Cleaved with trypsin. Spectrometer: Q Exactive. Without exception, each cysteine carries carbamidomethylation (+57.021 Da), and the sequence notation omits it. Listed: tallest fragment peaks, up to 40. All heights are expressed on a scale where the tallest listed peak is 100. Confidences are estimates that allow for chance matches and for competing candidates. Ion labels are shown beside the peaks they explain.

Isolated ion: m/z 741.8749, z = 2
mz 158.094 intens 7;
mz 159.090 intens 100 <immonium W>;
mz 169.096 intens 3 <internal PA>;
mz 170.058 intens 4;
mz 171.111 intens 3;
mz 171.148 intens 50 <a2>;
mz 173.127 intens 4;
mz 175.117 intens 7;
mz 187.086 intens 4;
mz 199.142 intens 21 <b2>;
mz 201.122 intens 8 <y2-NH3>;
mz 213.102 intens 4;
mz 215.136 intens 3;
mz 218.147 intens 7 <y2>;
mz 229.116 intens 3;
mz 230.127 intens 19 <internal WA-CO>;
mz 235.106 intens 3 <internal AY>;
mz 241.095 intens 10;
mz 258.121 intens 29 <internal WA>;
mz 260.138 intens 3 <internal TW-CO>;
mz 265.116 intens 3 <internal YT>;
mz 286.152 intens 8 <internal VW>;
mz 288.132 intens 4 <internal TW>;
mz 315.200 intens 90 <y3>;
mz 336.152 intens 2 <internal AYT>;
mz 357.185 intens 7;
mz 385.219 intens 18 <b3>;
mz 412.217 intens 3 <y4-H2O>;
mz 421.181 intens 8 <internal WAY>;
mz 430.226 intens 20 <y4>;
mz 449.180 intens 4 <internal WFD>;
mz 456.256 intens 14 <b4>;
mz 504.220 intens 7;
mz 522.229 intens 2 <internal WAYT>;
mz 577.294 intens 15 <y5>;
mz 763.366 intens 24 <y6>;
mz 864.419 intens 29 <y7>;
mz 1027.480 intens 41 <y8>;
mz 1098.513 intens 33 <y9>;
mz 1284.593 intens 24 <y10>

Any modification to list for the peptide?
Modifications to report: none.

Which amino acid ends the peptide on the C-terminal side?
Lysine (K).

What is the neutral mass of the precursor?
The calculation (m/z − 1.00728) × 2 returns 1481.735 Da.

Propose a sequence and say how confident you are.
VVWAYTWFDPAK (0.99)

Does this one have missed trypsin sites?
Count: 0.